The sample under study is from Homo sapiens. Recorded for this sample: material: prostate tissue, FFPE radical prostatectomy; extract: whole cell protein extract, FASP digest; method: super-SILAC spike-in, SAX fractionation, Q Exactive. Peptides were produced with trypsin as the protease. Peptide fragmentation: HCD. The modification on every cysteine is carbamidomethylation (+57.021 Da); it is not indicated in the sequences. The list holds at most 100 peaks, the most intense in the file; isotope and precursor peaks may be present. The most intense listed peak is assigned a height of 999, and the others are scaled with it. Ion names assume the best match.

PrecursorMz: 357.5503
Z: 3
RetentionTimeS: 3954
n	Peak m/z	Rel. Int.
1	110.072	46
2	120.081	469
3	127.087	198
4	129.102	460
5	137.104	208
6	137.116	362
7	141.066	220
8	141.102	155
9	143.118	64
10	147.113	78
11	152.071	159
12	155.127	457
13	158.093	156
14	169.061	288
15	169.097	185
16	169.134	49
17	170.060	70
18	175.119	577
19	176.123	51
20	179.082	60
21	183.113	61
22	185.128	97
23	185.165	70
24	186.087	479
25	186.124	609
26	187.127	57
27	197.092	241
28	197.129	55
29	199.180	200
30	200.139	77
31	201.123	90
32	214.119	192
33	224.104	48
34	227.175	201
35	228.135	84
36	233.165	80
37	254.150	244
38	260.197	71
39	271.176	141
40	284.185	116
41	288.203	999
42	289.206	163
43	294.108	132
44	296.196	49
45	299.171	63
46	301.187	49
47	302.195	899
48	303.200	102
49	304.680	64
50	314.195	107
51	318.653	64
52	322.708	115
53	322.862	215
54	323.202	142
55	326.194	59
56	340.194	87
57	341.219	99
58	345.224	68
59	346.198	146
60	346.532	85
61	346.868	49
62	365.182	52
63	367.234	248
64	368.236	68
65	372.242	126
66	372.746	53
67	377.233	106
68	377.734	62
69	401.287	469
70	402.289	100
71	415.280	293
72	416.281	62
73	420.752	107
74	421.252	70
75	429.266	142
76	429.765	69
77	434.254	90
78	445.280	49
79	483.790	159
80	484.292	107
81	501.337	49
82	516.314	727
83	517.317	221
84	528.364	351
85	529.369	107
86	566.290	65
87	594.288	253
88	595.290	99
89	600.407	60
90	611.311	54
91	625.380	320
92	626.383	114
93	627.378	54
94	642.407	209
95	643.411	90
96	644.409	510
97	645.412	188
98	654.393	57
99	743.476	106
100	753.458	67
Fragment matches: 175.119 y1 +R, 288.203 y2 +L, 401.287 y3 +I, 516.314 y4 +D, 644.409 y5 +K, 322.708 y5(2+), 743.476 y6 +V, 372.242 y6(2+), 429.266 y7(2+) +N, 214.119 b2 +NV, 158.093 y1-NH3, 271.176 y2-NH3, 627.378 y5-NH3, 314.195 y5-NH3(2+), 420.752 y7-NH3(2+), 197.092 b2-NH3, 186.124 a2, 176.123 y1+i, 187.127 a2+i, 289.206 y2+i, 372.746 y6(2+)+i, 402.289 y3+i, 421.252 y7-NH3(2+)+i, 429.765 y7(2+)+i, 517.317 y4+i, 645.412 y5+i
Top candidate: NVNVKDILR (99%)
Elemental formula: C46H83N15O14
Monoisotopic mass: 1069.6244 Da
Precursor error: +4.4 ppm
From protein: Lipopolysaccharide-responsive and beige-like anchor protein (LRBA, P50851)
Stretches of unproven order: N1-V2